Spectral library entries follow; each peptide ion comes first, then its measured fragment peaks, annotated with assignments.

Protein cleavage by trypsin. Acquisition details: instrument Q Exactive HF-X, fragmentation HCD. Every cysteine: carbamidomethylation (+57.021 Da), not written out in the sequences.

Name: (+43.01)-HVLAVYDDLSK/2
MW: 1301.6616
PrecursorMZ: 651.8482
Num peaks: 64
101.0726 4
110.0731 45 imm. H
120.0826 9
129.1042 37 y1-H2O
130.0883 6 y1-NH3
136.0776 13 imm. Y
147.1149 15 y1
153.0793 46 a1
171.1152 4 internal-AV
171.1518 5
175.1212 4
181.0746 100 b1
199.1478 4
199.1834 9
201.1257 4 internal-LS
209.1427 37
215.1427 5
216.1373 5 y2-H2O
227.1788 7
234.1483 21 y2
235.1224 15
237.1380 44
249.1634 5
252.1487 10 a2
263.1172 18
280.1444 85 b2
284.2013 5 internal-VLA
298.2168 6
332.2115 10
347.2346 14 y3
348.2068 35
350.2235 7
376.2030 18
387.1729 6
393.2295 21 b3
394.1302 10 internal-YDD
421.2610 7
447.2406 20
462.2621 17 y4
464.2682 15 b4
520.3323 4
546.3163 4
551.3158 7
563.3391 5 b5
564.2382 5
577.2911 10 y5
605.3756 4
630.3467 31
642.8639 6
643.3459 7
677.3240 7
740.3564 30 y6
786.4585 11
839.4257 27 y7
847.9157 4
893.4820 8
899.5411 5
910.4636 62 y8
913.4526 5
973.5285 22
1023.5496 70 y9
1027.6001 4
1077.6163 5
1122.6218 26 y10
Probability: 0.90

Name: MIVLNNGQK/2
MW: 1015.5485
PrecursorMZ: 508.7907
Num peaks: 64
104.0547 19 imm. M
110.0731 14
116.0726 14
120.0827 11
129.1043 31 y1-H2O
130.0883 7 y1-NH3
136.0783 5
142.0439 6
143.0836 12
143.1198 7
147.1150 18 y1
161.0944 16
167.0954 12
171.0780 5
172.1181 25
175.1214 20
178.0639 12
185.1674 14
189.0896 11
195.0906 38
199.1833 7
204.1372 23
213.1628 6
215.1419 7
217.1402 100 a2
233.1357 7
239.1169 6
245.1354 30 b2
248.1642 14
261.1306 9
263.1098 13
268.1695 10
282.1239 9
294.1858 8
317.2231 16
344.2058 5 b3
399.2047 6 internal-LNNG
430.3094 10
444.2880 33
446.2370 5
468.7327 6
490.2773 5
491.2610 14
491.7544 5
499.7661 6
500.3014 23
520.2802 5
543.2542 5
560.2877 19 y5
583.4052 5
619.3495 16
636.3557 12
673.3718 28 y6
714.4575 13
732.4353 12
735.4243 13
755.4083 6 y7-NH3
772.4421 54 y7
788.4276 6
804.4354 9
822.4567 33
828.5045 14
860.5150 6
885.5328 9 y8
Probability: 0.99